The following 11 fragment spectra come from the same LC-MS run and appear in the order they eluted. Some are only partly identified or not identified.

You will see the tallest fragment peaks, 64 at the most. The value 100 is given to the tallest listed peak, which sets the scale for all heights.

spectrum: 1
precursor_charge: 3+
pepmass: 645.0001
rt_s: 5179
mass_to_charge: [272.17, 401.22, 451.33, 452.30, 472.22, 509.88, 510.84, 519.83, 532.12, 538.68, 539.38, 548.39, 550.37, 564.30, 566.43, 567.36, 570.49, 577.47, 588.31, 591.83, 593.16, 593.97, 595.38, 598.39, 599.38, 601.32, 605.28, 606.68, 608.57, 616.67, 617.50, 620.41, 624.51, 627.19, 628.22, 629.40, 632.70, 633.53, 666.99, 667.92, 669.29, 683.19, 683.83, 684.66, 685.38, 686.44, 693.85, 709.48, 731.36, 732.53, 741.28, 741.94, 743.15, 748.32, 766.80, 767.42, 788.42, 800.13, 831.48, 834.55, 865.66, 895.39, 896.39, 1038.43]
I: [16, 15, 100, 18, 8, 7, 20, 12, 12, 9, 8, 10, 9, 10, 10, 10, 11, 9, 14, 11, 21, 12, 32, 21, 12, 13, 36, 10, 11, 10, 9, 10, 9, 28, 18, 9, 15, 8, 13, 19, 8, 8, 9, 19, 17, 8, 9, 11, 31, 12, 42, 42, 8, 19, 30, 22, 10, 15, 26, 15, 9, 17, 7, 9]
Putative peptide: (tmtpro)-PLLC(cam)SYFFEAEPR
Estimated confidence: 90%
Competing matches: none in contention
Calculated mass: 1931.9776 Da; Precursor error: +0.4 ppm; Share of listed intensity explained: 21%
Marked peaks: 272.17 is y2, 401.22 is y3, 472.22 is y4, 601.32 is y5, 748.32 is y6, 895.39 is y7, 788.42 is b4, 519.83 is b6²⁺, 666.99 is b8²⁺, 731.36 is b9²⁺, 831.48 is b11²⁺, 766.80 is b10²⁺ or y12²⁺, 896.39 is y7 M+1

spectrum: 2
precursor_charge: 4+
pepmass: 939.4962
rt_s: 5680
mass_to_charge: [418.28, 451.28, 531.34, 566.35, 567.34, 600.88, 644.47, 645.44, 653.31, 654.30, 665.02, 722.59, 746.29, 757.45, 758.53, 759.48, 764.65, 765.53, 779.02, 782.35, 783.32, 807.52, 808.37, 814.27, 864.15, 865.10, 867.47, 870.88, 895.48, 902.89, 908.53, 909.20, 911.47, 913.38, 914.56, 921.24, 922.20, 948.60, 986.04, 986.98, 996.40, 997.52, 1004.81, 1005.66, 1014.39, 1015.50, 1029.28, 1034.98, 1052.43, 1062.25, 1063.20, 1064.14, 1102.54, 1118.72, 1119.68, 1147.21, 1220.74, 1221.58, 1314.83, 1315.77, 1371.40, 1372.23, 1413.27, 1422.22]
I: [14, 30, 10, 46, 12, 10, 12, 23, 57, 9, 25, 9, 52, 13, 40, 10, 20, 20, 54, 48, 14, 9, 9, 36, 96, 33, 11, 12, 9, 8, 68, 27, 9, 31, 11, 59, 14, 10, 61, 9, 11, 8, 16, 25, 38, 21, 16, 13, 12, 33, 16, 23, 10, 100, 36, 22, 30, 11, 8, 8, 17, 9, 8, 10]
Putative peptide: (tmtpro)-FQEHLQLQN(deam)LGINPANIGFSTLTMESDK(tmtpro)
Estimated confidence: 65%
Competing matches: (tmtpro)-FQEHLQLQ(deam)NLGINPANIGFSTLTMESDK(tmtpro) 15%; (tmtpro)-FQEHLQ(deam)LQNLGINPANIGFSTLTMESDK(tmtpro) 5%; (tmtpro)-FQ(deam)EHLQLQNLGINPANIGFSTLTMESDK(tmtpro) 5%
Same sequence; the site is what is uncertain.
Marked peaks for the first candidate: 451.28 is y1, 566.35 is y2, 653.31 is y3, 782.35 is y4, 913.38 is y5, 1014.39 is y6, 600.88 is b7²⁺, 665.02 is b8²⁺, 722.59 is b9²⁺, 779.02 is b10²⁺, 807.52 is b11²⁺, 864.15 is b12²⁺, 921.24 is b13²⁺, 1062.25 is b16²⁺, 1118.72 is b17²⁺, 1147.21 is b18²⁺, 1220.74 is b19²⁺, 1314.83 is b21²⁺, 1371.40 is b22²⁺, 1422.22 is b23²⁺, 567.34 is y2 M+1, 654.30 is y3 M+1, 783.32 is y4 M+1, 914.56 is y5 M+1, 1015.50 is y6 M+1

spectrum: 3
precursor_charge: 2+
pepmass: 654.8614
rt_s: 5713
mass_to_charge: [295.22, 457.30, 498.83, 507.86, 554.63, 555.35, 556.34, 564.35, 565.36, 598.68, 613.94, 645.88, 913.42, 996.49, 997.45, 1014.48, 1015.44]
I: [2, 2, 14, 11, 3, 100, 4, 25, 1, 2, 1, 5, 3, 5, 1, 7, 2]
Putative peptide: (tmtpro)-YLNFATLY
Estimated confidence: 90%
Competing matches: none in contention
Calculated mass: 1307.7086 Da; Precursor error: -0.3 ppm; Share of listed intensity explained: 26%
Marked peaks: 295.22 is y2, 913.42 is b5, 1014.48 is b6, 564.35 is b2-NH3, 996.49 is b6-H2O, 645.88 is precursor-H2O²⁺, 565.36 is b2-NH3 M+1, 1015.44 is b6 M+1

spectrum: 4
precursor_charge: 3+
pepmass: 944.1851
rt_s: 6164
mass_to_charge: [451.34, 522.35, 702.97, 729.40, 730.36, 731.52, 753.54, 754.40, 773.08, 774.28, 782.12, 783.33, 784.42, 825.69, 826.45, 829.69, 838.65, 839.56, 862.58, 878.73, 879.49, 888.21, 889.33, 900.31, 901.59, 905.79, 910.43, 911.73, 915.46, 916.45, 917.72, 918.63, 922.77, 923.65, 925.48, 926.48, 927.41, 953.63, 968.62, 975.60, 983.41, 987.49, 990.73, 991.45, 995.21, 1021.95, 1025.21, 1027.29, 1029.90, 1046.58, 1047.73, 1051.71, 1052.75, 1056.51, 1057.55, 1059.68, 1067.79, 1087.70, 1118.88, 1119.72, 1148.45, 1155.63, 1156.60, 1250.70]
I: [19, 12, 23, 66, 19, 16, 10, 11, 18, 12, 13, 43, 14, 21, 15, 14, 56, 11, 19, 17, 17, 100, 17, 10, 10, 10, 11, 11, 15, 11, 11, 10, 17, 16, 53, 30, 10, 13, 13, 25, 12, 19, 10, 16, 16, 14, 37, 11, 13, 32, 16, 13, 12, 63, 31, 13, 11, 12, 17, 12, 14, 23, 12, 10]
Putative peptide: (tmtpro)-LVTIMLANN(deam)ETGIVMPVPEISQR
Estimated confidence: 45%
Competing matches: (tmtpro)-LVTIMLAN(deam)NETGIVMPVPEISQR 40%; other 15%
Same sequence; the site is what is uncertain.
Marked peaks for the first candidate: 729.40 is y6, 925.48 is y8, 1056.51 is y9, 1155.63 is y10, 862.58 is b5, 975.60 is b6, 1046.58 is b7, 753.54 is b11²⁺, 782.12 is b12²⁺, 838.65 is b13²⁺, 888.21 is b14²⁺, 953.63 is b15²⁺, 1051.71 is b17²⁺, 773.08 is b12-H2O²⁺, 730.36 is y6 M+1, 926.48 is y8 M+1, 1047.73 is b7 M+1, 1057.55 is y9 M+1, 1156.60 is y10 M+1

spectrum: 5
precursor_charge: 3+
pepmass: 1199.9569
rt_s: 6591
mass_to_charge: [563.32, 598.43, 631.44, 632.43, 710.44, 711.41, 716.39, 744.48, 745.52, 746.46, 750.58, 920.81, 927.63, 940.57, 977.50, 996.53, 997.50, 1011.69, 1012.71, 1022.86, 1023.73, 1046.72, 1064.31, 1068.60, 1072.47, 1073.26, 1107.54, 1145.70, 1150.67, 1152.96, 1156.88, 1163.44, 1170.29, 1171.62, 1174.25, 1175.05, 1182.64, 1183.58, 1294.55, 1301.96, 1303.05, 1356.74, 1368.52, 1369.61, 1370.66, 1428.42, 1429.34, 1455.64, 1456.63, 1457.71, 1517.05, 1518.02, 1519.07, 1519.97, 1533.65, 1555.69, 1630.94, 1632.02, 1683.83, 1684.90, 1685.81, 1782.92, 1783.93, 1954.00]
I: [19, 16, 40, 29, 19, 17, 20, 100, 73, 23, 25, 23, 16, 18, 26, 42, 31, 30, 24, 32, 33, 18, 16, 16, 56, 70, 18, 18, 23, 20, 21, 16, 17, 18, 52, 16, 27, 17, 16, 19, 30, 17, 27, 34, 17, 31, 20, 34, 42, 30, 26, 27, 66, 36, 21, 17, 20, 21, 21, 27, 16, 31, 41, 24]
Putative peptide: (tmtpro)-NLVLPGIGSFTIIDGNQVSGEDAGNN(deam)FFLQR
Estimated confidence: 50%
Competing matches: (tmtpro)-NLVLPGIGSFTIIDGNQVSGEDAGN(deam)NFFLQR 35%; other 15%
Same sequence; the site is what is uncertain.
Marked peaks for the first candidate: 563.32 is y4, 710.44 is y5, 996.53 is y8, 1182.64 is y10, 1368.52 is y12, 1455.64 is y13, 927.63 is y17²⁺, 1533.65 is y29²⁺, 631.44 is b3, 744.48 is b4, 1011.69 is b7, 1068.60 is b8, 1517.05 is b12, 1022.86 is b17²⁺, 1072.47 is b18²⁺, 1301.96 is b23²⁺, 1294.55 is y24²⁺ or y11-NH3, 997.50 is y8 M+1, 1012.71 is b7 M+1, 1183.58 is y10 M+1

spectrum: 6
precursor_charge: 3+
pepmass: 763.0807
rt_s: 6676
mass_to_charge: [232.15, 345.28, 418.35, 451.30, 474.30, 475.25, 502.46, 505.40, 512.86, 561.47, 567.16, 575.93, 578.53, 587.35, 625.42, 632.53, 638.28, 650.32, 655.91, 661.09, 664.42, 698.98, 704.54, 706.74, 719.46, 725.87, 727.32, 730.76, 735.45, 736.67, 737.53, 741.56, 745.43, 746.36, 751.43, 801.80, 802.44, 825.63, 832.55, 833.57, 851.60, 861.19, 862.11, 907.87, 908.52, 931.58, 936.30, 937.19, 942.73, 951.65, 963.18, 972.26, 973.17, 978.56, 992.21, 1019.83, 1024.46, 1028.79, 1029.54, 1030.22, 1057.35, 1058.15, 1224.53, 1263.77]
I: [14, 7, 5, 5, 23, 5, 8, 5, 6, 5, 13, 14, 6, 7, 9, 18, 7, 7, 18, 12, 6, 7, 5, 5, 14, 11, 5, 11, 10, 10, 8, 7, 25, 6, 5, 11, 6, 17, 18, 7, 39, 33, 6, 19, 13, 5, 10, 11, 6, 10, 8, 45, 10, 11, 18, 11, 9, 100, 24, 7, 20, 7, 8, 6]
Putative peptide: (tmtpro)-SITIIGGGFLGSELAC(triox)ALGR
Estimated confidence: 40%
Competing matches: other 60%
Marked peaks: 232.15 is y2, 345.28 is y3, 567.16 is y5, 638.28 is y6, 751.43 is y7, 1024.46 is y10, 512.86 is y10²⁺, 505.40 is b2, 719.46 is b4, 832.55 is b5, 502.46 is b8²⁺, 575.93 is b9²⁺, 1263.77 is b10, 632.53 is b10²⁺, 661.09 is b11²⁺, 704.54 is b12²⁺, 825.63 is b14²⁺, 861.19 is b15²⁺, 936.30 is b16²⁺, 972.26 is b17²⁺, 1028.79 is b18²⁺, 1057.35 is b19²⁺, 963.18 is b17-H2O²⁺, 1019.83 is b18-H2O²⁺, 578.53 is a3, 833.57 is b5 M+1

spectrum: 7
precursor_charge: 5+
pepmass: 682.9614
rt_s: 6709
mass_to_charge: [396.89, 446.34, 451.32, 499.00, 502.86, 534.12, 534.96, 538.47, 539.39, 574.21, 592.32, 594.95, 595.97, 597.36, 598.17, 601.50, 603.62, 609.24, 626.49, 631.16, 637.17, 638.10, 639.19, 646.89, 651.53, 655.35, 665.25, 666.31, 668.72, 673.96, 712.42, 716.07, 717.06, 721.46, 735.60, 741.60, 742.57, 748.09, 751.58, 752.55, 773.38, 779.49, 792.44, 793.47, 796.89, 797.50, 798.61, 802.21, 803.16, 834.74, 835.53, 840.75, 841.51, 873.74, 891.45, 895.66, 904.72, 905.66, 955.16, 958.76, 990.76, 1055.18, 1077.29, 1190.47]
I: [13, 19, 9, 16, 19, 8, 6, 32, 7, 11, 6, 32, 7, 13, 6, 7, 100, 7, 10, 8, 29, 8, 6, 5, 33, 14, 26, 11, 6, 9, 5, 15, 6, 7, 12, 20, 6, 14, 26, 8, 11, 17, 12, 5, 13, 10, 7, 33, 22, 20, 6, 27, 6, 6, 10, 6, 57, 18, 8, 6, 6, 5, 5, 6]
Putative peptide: (tmtpro)-MGVEAVIALLEATPDTPAC(cam)VVSLN(deam)GNHAVR via the M+1 peak
Estimated confidence: 40%
Competing matches: (tmtpro)-MGVEAVIALLEATPDTPAC(cam)VVSLNGN(deam)HAVR via the M+1 peak 30%; other 30%
Marked peaks for the first candidate: 748.09 is y14²⁺, 904.72 is y17²⁺, 603.62 is y17³⁺, 955.16 is y18²⁺, 637.17 is y18³⁺, 990.76 is y19²⁺, 1055.18 is y20²⁺, 741.60 is y21³⁺, 840.75 is y24³⁺, 592.32 is b3, 721.46 is b4, 792.44 is b5, 891.45 is b6, 538.47 is b8²⁺, 594.95 is b9²⁺, 651.53 is b10²⁺, 716.07 is b11²⁺, 802.21 is b13²⁺, 958.76 is b16²⁺, 793.47 is b5 M+1

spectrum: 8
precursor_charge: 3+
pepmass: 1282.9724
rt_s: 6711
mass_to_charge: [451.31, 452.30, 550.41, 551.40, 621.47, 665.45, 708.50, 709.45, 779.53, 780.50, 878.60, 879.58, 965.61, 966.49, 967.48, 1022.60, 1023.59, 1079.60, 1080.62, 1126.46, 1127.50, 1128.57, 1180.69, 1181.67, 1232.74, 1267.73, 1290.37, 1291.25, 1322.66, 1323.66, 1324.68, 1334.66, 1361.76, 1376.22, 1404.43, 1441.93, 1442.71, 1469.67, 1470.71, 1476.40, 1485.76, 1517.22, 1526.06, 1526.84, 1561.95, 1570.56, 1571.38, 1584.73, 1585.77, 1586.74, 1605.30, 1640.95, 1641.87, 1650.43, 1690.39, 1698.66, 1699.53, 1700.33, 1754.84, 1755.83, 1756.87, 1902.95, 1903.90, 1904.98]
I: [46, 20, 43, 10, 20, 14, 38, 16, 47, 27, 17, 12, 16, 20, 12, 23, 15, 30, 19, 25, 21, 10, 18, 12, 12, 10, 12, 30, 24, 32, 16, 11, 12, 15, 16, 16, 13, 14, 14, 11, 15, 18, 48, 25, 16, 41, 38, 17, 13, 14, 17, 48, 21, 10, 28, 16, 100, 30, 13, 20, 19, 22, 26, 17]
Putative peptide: (tmtpro)-FNVGEDC(cam)PVFDGLFEFC(cam)QLSTGGSVASAVK(tmtpro) via the M+1 peak
Estimated confidence: 90%
Competing matches: none in contention
Calculated mass: 3844.8937 Da; Share of listed intensity explained: 48%
Marked peaks: 451.31 is y1, 550.41 is y2, 621.47 is y3, 708.50 is y4, 779.53 is y5, 878.60 is y6, 965.61 is y7, 1022.60 is y8, 1079.60 is y9, 1180.69 is y10, 1267.73 is y11, 1640.95 is y28²⁺, 665.45 is b3, 966.49 is b6, 1126.46 is b7, 1322.66 is b9, 1469.67 is b10, 1584.73 is b11, 1754.84 is b13, 1290.37 is b19²⁺, 1698.66 is b29²⁺, 551.40 is y2 M+1, 709.45 is y4 M+1, 780.50 is y5 M+1, 879.58 is y6 M+1, 967.48 is b6 M+1, 1023.59 is y8 M+1, 1080.62 is y9 M+1, 1127.50 is b7 M+1, 1181.67 is y10 M+1, 1470.71 is b10 M+1, 1585.77 is b11 M+1

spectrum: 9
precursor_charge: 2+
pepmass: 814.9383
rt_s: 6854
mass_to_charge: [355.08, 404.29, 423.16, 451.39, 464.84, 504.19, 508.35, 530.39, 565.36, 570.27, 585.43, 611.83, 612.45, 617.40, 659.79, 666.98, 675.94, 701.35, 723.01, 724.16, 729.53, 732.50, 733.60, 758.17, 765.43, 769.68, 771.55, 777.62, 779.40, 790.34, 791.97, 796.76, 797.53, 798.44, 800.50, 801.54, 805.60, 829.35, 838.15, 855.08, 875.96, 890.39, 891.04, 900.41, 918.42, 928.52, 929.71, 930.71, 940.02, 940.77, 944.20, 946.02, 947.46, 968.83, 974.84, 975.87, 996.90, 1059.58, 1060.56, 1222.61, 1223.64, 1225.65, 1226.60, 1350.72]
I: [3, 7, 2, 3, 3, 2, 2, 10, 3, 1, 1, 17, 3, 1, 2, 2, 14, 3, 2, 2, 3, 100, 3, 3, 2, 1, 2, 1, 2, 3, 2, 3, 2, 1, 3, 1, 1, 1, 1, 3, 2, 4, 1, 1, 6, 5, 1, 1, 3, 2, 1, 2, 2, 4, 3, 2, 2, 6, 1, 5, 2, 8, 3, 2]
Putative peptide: (tmtpro)-VPDLAQMYQLF
Estimated confidence: 90%
Competing matches: none in contention
Calculated mass: 1627.8605 Da; Precursor error: +1.0 ppm; Share of listed intensity explained: 18%
Marked peaks: 570.27 is y4, 701.35 is y5, 1225.65 is y10, 404.29 is b1, 729.53 is b4, 800.50 is b5, 928.52 is b6, 1059.58 is b7, 1222.61 is b8, 1350.72 is b9, 801.54 is b5 M+1, 929.71 is b6 M+1, 1060.56 is b7 M+1, 1223.64 is b8 M+1, 1226.60 is y10 M+1

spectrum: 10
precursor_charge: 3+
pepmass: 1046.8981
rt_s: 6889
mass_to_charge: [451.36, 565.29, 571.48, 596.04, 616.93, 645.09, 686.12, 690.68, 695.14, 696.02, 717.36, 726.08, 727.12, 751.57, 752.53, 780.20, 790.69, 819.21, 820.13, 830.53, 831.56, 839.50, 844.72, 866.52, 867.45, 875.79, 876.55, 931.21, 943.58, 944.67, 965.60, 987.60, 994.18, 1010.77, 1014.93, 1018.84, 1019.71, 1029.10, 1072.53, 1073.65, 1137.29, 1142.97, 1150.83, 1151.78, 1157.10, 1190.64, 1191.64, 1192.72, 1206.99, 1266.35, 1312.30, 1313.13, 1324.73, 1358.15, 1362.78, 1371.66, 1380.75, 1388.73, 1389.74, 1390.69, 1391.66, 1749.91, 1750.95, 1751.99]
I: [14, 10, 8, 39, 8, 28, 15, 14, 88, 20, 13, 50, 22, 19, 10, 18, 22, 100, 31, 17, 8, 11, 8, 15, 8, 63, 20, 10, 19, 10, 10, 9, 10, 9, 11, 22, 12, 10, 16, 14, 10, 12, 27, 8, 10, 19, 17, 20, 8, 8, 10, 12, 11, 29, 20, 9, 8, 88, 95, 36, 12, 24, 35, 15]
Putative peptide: (tmtpro)-GEILLLEC(cam)FAEGLPTPQVDWNK(tmtpro) via the M+1 peak
Estimated confidence: 75%
Competing matches: (tmtpro)-GEILLLEC(cam)FAEGLPTPQ(deam)VDWNK(tmtpro) 10%; other 15%
A deamidated peptide is hard to tell from a heavier isotope of the unmodified one.
Marked peaks for the first candidate: 451.36 is y1, 565.29 is y2, 866.52 is y4, 965.60 is y5, 1190.64 is y7, 596.04 is y7²⁺, 1388.73 is y9, 695.14 is y9²⁺, 780.20 is y11²⁺, 844.72 is y12²⁺, 717.36 is b4, 830.53 is b5, 943.58 is b6, 1072.53 is b7, 726.08 is b10²⁺, 790.69 is b11²⁺, 819.21 is b12²⁺, 1749.91 is b13, 875.79 is b13²⁺, 1371.66 is y9-NH3, 751.57 is y3 or y10²⁺, 831.56 is b5 M+1, 867.45 is y4 M+1, 944.67 is b6 M+1, 1191.64 is y7 M+1, 1389.74 is y9 M+1

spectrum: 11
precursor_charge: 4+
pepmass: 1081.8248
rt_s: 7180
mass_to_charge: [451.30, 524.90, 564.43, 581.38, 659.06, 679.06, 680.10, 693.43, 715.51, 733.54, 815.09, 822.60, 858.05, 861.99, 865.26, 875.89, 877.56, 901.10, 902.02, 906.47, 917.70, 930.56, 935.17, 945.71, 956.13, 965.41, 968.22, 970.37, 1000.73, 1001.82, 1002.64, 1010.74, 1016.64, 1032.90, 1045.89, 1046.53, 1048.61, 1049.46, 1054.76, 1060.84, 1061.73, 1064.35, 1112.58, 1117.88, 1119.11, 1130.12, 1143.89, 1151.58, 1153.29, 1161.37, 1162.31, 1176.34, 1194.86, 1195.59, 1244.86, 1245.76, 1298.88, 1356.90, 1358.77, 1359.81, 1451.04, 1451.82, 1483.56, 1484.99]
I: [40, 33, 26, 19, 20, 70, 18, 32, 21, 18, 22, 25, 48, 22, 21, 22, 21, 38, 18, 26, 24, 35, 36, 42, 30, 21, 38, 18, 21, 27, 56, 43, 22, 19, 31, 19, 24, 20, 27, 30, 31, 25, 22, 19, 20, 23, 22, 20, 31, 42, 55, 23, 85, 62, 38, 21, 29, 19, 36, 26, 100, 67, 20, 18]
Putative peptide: (tmtpro)-VLVMGIVDLNPESFAISLTC(cam)GDSEDPPADVAIELK(tmtpro) via the M+1 peak
Estimated confidence: 85%
Competing matches: other 15%
Calculated mass: 4322.2563 Da; Share of listed intensity explained: 28%
Marked peaks: 451.30 is y1, 564.43 is y2, 693.43 is y3, 877.56 is y5, 1356.90 is y10, 679.06 is y10²⁺, 930.56 is y15²⁺, 1010.74 is y16²⁺, 1117.88 is y18²⁺, 1161.37 is y19²⁺, 1483.56 is y25²⁺, 917.70 is b6, 1016.64 is b7, 1244.86 is b9, 1358.77 is b10, 1045.89 is b17²⁺, 1245.76 is b9 M+1, 1359.81 is b10 M+1

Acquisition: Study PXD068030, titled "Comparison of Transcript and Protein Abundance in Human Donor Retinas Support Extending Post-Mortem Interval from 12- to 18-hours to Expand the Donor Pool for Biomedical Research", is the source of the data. The analysed material came from Homo sapiens. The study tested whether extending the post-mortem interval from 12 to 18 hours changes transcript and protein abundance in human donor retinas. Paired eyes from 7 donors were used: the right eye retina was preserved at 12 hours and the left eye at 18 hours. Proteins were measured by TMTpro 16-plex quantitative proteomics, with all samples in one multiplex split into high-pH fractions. Enzyme used for proteolysis: trypsin. Instrument: Orbitrap Eclipse, CID. Expect fragment mass errors of up to 0.5 m/z.